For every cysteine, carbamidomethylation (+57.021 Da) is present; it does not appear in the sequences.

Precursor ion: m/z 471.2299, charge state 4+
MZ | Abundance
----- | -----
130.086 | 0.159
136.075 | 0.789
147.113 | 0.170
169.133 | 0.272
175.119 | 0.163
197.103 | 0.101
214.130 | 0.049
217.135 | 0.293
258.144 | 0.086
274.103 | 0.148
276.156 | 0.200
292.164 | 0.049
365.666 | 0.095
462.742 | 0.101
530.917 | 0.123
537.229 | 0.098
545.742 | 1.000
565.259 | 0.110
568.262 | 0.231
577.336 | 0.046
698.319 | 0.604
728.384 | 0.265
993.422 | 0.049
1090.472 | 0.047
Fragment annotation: 130.086 (y1-NH3); 136.075 (imm Y); 147.113 (y1); 258.144 (y2-H2O); 274.103 (GTD internal); 276.156 (y2); 292.164 (b2); 530.917 (y14^3); 537.229 (y9-NH3^2); 545.742 (y9^2); 565.259 (b5); 568.262 (y4); 993.422 (y8); 1090.472 (y9)
Leading candidate: YKGTDVKPSSNHYEEK (high)
Formula: C82H124N22O29; Monoisotopic mass: 1880.8905 Da; Error: +0.0 ppm; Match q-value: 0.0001; Precursor neutral mass: 1880.890 Da

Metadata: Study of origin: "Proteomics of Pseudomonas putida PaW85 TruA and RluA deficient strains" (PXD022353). The sample was obtained from Pseudomonas putida KT2440. Recorded for this sample: strain: PaW85 (KT2440 isogenic); material: whole cells; genotype: truA deletion; medium: M9 glucose + casamino acids; time: mid-log phase. The peptides come from proteins digested with trypsin. The mass spectrometer used for acquisition was LTQ Orbitrap XL.